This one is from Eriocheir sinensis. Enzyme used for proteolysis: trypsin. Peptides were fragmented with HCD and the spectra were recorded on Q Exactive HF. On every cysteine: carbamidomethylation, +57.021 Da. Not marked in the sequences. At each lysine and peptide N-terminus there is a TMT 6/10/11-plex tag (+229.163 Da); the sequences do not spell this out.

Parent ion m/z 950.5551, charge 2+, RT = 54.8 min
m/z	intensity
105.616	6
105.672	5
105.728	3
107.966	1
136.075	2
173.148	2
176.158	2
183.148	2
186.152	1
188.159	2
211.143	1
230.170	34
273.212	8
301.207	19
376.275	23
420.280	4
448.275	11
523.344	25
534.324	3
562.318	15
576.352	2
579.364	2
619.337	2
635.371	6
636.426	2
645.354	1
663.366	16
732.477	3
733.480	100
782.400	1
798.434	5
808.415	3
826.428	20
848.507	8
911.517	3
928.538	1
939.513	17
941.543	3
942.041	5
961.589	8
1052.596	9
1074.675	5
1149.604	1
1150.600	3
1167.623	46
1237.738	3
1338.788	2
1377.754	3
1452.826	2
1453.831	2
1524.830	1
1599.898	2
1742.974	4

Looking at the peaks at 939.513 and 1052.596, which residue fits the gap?
Taking the difference yields 113.083, in agreement with leucine or isoleucine (L/I), residue mass 113.084.

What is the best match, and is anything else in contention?
  AFNTYILDPIFK (confident, 99%)

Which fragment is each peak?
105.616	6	?
105.672	5	?
105.728	3	?
107.966	1	?
136.075	2	imm Y
173.148	2	?
176.158	2	?
183.148	2	int PI-CO
186.152	1	?
188.159	2	?
211.143	1	int PI
230.170	34	intact tag
273.212	8	a1
301.207	19	b1
376.275	23	y1
420.280	4	a2
448.275	11	b2
523.344	25	y2
534.324	3	a3
562.318	15	b3
576.352	2	?
579.364	2	?
619.337	2	?
635.371	6	a4
636.426	2	y3
645.354	1	b4-H2O
663.366	16	b4
732.477	3	?
733.480	100	y4
782.400	1	?
798.434	5	a5
808.415	3	b5-H2O
826.428	20	b5
848.507	8	y5
911.517	3	a6
928.538	1	?
939.513	17	b6
941.543	3	parent-H2O++
942.041	5	parent-NH3++
961.589	8	y6
1052.596	9	b7
1074.675	5	y7
1149.604	1	b8-H2O
1150.600	3	b8-NH3
1167.623	46	b8
1237.738	3	y8
1338.788	2	y9
1377.754	3	b10
1452.826	2	y10
1453.831	2	y10 isotope
1524.830	1	b11
1599.898	2	y11
1742.974	4	?

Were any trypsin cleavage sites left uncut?
No.